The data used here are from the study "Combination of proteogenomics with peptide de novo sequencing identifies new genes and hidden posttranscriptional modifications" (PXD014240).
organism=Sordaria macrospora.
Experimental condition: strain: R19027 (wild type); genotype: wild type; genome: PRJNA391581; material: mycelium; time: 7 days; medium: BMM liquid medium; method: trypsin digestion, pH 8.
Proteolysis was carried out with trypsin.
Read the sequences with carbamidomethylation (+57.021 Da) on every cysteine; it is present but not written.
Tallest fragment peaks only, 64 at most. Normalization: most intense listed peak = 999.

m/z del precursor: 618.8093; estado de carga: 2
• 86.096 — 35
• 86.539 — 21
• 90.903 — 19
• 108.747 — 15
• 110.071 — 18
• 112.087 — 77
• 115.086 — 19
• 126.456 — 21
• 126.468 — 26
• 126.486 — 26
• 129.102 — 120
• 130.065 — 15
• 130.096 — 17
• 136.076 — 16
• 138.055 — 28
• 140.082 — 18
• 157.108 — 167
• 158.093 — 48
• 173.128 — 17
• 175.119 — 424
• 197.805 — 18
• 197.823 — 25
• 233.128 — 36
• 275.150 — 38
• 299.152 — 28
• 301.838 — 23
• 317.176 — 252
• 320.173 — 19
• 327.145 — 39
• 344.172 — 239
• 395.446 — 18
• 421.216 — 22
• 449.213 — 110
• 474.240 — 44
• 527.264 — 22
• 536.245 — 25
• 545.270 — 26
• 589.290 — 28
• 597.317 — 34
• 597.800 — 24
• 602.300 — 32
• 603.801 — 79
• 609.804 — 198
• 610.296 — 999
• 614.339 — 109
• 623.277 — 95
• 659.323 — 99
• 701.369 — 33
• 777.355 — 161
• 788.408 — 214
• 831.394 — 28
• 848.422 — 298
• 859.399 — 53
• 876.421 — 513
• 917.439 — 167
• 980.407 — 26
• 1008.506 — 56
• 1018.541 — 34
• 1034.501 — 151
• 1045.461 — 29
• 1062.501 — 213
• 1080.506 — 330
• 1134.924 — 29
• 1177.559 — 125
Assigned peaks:
175.119 → y1
614.339 → y5
701.369 → y6
788.408 → y7
917.439 → y8
1080.506 → y9
320.173 → b2
449.213 → b3
536.245 → b4
623.277 → b5
777.355 → b7
876.421 → b8
1062.501 → b9
157.108 → y1-H2O
158.093 → y1-NH3
344.172 → y2-NH3
597.317 → y5-NH3
859.399 → b8-NH3
1045.461 → b9-NH3
421.216 → a3
848.422 → a8
1034.501 → a9
609.804 → parent-H2O²⁺
610.296 → parent-NH3²⁺
112.087 → imm(R-NH3)
136.076 → imm(Y)
Potential peptides:
  RYESSPGVWR 99%
Mods: none
Precursor error: -0.5 ppm
Matched intensity: 75%
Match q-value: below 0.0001
Protein match: CENP-V/GFA domain-containing protein (SMACR_06832, A0A8S8ZPA1)
Species: Sordaria macrospora
Observed mass: 1235.604 Da
Residues the ladder does not order: P6-G7